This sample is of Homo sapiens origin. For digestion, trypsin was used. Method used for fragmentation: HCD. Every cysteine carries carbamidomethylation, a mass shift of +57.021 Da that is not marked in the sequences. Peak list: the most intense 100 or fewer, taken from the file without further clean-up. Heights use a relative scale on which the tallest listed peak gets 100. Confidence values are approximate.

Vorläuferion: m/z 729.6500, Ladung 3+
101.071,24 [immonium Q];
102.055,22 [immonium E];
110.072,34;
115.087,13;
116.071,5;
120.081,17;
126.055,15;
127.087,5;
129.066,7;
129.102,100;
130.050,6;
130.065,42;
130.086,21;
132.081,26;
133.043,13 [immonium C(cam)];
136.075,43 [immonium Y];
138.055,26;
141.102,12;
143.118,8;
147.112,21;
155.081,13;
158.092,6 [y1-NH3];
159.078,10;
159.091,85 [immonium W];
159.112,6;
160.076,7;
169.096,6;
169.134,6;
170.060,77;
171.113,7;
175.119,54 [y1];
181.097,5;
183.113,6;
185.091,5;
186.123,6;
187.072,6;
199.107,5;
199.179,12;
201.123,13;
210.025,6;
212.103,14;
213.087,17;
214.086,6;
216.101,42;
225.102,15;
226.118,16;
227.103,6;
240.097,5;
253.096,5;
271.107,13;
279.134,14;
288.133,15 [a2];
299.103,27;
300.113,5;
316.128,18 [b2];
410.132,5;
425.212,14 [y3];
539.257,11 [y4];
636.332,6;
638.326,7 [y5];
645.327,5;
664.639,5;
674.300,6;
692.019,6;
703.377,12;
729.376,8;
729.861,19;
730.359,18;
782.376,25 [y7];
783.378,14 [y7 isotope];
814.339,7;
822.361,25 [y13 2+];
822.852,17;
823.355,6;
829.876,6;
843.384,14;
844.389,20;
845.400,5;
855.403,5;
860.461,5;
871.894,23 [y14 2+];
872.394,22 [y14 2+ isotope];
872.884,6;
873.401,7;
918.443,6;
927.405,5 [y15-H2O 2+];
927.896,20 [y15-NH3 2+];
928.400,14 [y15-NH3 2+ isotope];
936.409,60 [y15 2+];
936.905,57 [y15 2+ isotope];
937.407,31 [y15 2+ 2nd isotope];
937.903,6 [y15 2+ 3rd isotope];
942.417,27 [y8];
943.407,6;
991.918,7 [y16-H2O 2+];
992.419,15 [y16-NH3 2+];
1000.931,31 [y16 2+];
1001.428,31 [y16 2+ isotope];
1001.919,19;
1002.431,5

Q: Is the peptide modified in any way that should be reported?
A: Modifications to report: none.

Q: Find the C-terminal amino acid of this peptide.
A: Arginine (R)

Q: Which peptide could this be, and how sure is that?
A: WEEVCREQQCGSVNSYR (99%)